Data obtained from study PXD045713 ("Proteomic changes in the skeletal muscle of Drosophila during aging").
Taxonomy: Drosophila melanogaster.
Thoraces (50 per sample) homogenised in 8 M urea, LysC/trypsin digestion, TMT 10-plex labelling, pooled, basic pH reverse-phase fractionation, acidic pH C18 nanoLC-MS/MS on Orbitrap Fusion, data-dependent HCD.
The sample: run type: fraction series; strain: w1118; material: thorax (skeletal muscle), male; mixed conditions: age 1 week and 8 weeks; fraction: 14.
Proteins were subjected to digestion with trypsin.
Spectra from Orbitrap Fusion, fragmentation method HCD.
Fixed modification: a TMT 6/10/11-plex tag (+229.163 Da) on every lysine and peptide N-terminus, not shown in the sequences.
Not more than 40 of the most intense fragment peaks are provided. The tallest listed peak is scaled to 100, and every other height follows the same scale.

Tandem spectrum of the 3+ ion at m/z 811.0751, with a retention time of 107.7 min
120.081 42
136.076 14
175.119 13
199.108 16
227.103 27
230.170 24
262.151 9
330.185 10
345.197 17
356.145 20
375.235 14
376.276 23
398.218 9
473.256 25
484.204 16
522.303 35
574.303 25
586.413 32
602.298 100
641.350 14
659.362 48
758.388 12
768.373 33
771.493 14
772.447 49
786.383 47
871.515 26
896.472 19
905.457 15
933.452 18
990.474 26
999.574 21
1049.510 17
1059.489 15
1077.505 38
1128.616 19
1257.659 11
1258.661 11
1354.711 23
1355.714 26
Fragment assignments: 120.081 -> imm F, 175.119 -> y1, 199.108 -> internal-EP-CO, 227.103 -> internal-EP, 230.170 -> tag ion, 262.151 -> y2, 330.185 -> y5²⁺, 345.197 -> b1, 356.145 -> internal-PEE, 375.235 -> y3, 398.218 -> internal-LHF, 473.256 -> b2, 484.204 -> internal-PEEQ, 522.303 -> y4, 574.303 -> a3, 602.298 -> b3, 641.350 -> y5-H2O, 659.362 -> y5, 758.388 -> a5, 768.373 -> b5-H2O, 772.447 -> y6, 786.383 -> b5, 871.515 -> y7, 905.457 -> a6, 933.452 -> b6, 990.474 -> b7, 999.574 -> y8, 1049.510 -> a8, 1059.489 -> b8-H2O, 1077.505 -> b8, 1128.616 -> y9, 1257.659 -> y10, 1258.661 -> y10+i, 1354.711 -> y11, 1355.714 -> y11+i
Assignment: DQEPSFGSPEEQVLHFLSR (prob. 99%)
PTMs: only the fixed ones | Chemical formula: C105[13C]4H164N27[15N]O35 | Intensity explained: 90% | Order taken from the database: P4-S5